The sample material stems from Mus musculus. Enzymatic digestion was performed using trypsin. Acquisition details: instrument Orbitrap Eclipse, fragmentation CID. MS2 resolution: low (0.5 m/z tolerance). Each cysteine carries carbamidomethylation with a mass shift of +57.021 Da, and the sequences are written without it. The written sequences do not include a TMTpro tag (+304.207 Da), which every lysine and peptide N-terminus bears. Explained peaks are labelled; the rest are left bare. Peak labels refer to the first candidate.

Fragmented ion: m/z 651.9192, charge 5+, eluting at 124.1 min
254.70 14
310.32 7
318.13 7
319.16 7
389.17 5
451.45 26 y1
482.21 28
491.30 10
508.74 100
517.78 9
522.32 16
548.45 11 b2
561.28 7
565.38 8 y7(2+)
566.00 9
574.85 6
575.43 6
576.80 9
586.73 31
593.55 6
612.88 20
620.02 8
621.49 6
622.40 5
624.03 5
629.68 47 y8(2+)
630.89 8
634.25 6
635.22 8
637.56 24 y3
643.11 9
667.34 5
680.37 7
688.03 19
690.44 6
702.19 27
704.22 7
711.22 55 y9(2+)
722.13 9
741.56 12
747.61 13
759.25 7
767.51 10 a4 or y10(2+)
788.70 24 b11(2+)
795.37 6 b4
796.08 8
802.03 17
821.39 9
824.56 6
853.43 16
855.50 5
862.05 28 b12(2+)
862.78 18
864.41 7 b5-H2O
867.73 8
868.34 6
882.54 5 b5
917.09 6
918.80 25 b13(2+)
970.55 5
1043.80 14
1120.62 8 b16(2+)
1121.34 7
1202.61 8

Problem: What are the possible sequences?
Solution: NESCSVNYTTDFIYQLYSEEGK 99%

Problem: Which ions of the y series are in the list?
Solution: y1, y3, y7, y8 and y9.